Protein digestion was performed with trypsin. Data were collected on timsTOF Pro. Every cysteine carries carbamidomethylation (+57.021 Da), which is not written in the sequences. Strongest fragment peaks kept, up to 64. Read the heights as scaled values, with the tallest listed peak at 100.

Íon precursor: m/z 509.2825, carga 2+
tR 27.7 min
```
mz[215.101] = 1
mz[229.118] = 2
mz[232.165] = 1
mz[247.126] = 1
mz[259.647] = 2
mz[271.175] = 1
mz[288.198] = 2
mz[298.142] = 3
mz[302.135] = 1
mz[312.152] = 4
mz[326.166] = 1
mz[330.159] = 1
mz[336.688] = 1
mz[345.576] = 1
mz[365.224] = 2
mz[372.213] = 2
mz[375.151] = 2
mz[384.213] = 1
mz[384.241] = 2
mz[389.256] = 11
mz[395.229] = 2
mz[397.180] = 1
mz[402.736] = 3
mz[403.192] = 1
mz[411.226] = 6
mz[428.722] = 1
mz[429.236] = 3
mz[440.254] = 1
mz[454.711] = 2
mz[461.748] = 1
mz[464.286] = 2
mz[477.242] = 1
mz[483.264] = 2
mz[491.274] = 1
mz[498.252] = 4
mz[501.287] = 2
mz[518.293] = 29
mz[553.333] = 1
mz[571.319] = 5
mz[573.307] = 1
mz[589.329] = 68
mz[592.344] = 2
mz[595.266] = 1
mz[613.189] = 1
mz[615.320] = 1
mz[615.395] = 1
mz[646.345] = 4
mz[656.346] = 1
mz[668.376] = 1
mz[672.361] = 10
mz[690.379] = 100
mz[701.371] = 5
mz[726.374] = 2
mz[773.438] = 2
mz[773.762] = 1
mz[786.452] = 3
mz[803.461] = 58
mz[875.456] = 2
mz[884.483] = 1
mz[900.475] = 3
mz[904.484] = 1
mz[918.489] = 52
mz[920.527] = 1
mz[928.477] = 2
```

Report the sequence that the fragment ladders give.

The neutral mass is 1016.550 Da for the 2+ precursor at m/z 509.2825.

y series | from C-terminus | start H2O + H+ (19.018):
y2 288.198: +269.180 = a gap, perhaps L/I + R
y3 389.256: +101.058 = T
y4 518.293: +129.037 = E
y5 589.329: +71.036 = A
y6 690.379: +101.050 = T
y7 803.461: +113.082 = L/I
y8 918.489: +115.028 = D
Step from the last y ion to MH+: 99.07 = V

From a start of one proton (1.007), the b ions read from the N-terminal end:
b2 215.101: +214.094 = a gap, perhaps D + V
b4 429.236: +214.135 = a gap, perhaps L/I + T

Result: VDLTAET<269.180>, incomplete where a mass is shown. L is written for L/I.

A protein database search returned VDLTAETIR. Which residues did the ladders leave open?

The gap of 269.180 is IR, calculated 269.185.
Calculated mass 1016.550 Da; observed 1016.550 Da.

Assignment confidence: secure
Matched peaks: b2 (215.101); internal DL (229.118); y4^2 (259.647); y2-NH3 (271.175); y2 (288.198); internal TAE (302.135); y6-H2O^2 (336.688); y3 (389.256); b4-H2O (411.226); b4 (429.236); y4 (518.293); y5-H2O (571.319); y5 (589.329); y6-H2O (672.361); y6 (690.379); y7 (803.461); y8-H2O (900.475); y8 (918.489)